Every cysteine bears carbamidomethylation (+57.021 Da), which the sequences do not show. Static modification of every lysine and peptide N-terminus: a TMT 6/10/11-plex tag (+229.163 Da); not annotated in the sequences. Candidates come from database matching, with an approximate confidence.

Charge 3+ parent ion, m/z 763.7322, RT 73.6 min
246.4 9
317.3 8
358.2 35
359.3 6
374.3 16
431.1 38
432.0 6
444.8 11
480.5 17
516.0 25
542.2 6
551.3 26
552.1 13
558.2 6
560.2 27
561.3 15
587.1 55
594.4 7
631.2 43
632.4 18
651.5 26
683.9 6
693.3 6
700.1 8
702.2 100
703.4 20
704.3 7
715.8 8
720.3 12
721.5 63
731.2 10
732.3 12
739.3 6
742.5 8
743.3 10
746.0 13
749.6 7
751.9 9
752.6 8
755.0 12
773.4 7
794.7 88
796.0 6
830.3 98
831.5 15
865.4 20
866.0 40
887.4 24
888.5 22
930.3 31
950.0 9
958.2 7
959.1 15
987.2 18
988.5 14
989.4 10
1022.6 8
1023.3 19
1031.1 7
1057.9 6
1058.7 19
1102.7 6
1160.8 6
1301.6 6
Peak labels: 317.3 y3, 374.3 y4, 431.1 y5, 560.2 y6, 631.2 y7, 702.2 y8, 773.4 y9, 830.3 y10, 887.4 y11, 988.5 y12, 358.2 b1, 720.3 b5, 1301.6 b12, 651.5 b12++, 794.7 b16++, 865.4 b18++, 930.3 b19++, 987.2 b21++, 1022.6 b22++, 1057.9 b23++, 542.2 y6-H2O, 721.5 b14-H2O++, 359.3 b1 M+1, 432.0 y5 M+1, 632.4 y7 M+1, 703.4 y8 M+1, 831.5 y10 M+1, 989.4 y12 M+1
Rank 1: QPPPAPAAAAAETGGAAAEGGAAR
Confidence: 0.99
Modified residues: only the fixed ones; Elemental formula: C94[13C]4H158N29[15N]O33; Calculated mass: 2288.1712 Da; Precursor error: +1.6 ppm; Intensity explained: 62%; From protein: F-box domain-containing protein (PAPYR_8058, A0ABQ8UIL6); Location: 1255-1278; Organism: Paratrimastix pyriformis

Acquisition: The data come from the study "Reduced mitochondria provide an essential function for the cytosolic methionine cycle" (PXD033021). The sample analysed here came from Paratrimastix pyriformis. Proteolysis: trypsin. The spectra come from Orbitrap Fusion, and fragmentation was by CID. Fragments were measured at unit resolution, so match them within 0.5 m/z.